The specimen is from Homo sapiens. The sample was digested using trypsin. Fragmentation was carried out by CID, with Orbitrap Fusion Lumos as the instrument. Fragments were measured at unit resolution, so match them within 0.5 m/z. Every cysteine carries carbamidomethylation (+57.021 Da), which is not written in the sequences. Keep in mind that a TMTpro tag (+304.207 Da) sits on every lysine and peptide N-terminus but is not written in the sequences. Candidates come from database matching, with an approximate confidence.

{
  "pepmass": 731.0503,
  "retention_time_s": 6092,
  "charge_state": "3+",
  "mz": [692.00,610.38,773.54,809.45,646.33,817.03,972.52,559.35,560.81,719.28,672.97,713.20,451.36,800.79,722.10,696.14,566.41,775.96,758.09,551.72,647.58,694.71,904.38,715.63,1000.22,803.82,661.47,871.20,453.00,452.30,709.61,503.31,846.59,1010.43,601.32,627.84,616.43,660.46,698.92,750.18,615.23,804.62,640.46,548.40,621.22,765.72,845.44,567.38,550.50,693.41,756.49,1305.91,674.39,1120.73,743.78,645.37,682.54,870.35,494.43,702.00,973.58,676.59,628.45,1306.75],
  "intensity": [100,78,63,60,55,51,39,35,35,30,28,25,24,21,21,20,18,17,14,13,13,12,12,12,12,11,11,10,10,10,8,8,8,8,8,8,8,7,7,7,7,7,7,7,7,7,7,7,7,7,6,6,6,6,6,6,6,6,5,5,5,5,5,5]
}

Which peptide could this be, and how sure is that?
NLLQMTDVYYSPTSVR
Certainty: 0.99
Competing matches: -

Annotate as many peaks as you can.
{"y_5": 559.35, "y_6": 646.33, "y_7": 809.45, "y_8": 972.52, "b_3": 645.37, "b_5^2": 453.00, "b_6^2": 503.31, "b_7": 1120.73, "b_7^2": 560.81, "b_8^2": 610.38, "b_9^2": 692.00, "b_11^2": 817.03, "b_4-NH3": 756.49, "b_8-H2O^2": 601.32, "b_15-H2O^2": 1000.22, "b_4 or b_10^2": 773.54, "y_8+i": 973.58}